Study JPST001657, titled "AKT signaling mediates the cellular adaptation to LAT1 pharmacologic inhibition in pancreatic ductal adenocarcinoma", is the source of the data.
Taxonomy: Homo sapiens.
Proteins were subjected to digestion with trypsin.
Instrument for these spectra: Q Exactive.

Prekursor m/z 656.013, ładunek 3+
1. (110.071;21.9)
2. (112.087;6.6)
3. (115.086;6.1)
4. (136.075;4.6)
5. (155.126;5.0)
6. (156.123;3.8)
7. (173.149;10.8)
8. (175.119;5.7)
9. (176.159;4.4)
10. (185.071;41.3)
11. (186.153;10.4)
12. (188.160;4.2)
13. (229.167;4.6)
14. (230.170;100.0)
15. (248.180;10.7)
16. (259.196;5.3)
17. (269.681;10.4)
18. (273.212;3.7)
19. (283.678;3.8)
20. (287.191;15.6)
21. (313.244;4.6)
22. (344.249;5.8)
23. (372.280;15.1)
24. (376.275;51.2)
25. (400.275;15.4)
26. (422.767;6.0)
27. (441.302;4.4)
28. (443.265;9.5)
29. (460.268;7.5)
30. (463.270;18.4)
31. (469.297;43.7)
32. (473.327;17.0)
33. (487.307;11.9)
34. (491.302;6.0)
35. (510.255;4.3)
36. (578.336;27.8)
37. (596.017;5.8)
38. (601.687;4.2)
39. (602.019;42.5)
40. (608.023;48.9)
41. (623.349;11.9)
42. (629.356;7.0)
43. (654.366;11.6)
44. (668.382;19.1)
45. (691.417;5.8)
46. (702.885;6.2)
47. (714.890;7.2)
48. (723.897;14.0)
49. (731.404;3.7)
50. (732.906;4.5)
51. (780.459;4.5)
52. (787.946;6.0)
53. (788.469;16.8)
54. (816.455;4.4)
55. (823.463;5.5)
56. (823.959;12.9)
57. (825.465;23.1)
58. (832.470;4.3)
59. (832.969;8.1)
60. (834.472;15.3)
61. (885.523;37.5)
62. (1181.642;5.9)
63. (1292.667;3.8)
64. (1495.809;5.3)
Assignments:
- 112.087: imm(R-NH3)
- 230.170: intact tag
- 259.196: a1
- 287.191: b1
- 372.280: a2
- 376.275: y1
- 400.275: b2
- 443.265: y6²⁺
- 469.297: b3-H3PO4
- 491.302: y2
- 510.255: internal PPLSD
- 578.336: y3
- 623.349: prec-H3PO4³⁺
- 691.417: y4
- 788.469: y5
- 885.523: y6
Best candidate: (tmt)-GIS(ph)PM(ox)NRPPLSDK(tmt) - confident, 99%
Modified residues: a TMT 6/10/11-plex tag on the N-terminus, phosphorylation on S3, oxidation on M5 and a TMT 6/10/11-plex tag on K13
Chemical formula: C76[13C]8H143N20[15N]2O27PS
Monoisotopic mass: 1965.0160 Da
Cleavages seen: 8 of 12
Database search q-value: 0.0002
Protein's organism: Homo sapiens
Residues the ladder does not order: S3-R7